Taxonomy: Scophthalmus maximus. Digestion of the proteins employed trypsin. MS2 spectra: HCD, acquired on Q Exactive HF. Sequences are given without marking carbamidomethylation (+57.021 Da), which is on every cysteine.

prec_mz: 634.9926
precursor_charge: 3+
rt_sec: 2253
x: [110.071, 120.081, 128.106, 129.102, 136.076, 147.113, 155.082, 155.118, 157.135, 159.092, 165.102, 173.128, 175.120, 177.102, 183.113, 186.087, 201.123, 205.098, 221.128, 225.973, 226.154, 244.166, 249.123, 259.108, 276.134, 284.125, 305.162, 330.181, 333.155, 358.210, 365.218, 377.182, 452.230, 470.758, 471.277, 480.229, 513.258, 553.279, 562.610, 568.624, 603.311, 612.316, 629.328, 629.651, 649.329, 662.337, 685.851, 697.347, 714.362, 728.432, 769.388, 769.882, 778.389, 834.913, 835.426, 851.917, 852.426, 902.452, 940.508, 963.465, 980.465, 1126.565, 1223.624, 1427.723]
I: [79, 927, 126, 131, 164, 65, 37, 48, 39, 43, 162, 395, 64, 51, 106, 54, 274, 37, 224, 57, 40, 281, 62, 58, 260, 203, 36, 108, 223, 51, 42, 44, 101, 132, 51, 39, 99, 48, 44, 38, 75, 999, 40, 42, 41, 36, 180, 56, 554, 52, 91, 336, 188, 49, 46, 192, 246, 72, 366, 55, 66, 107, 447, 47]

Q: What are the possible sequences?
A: VTFQGFPGEPDKELNPK
Reliability: confident

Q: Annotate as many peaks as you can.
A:
612.316 y11^2
120.081 Imm-F
714.362 y13^2
1223.624 y11
173.128 a2
940.508 y8
769.882 y14-NH3^2
244.166 y2
201.123 b2
276.134 int. FQ
852.426 y15^2+i
221.128 int. TF-CO
333.155 int. FQG
284.125 int. PGE
851.917 y15^2
778.389 y14^2
685.851 y12^2
470.758 y8^2
129.102 y1-H2O
330.181 b3-H2O
1126.565 y10
183.113 b2-H2O
769.388 y14-H2O^2
603.311 y11-H2O^2
902.452 y16^2
147.113 y1
249.123 int. TF
697.347 int. PDKELN
963.465 b9
186.087 int. QG
728.432 y6
358.210 y3
177.102 int. GF-CO
1427.723 y13
377.182 int. TFQ
226.154 y2-H2O
205.098 int. GF
155.082 int. PG
662.337 b6-H2O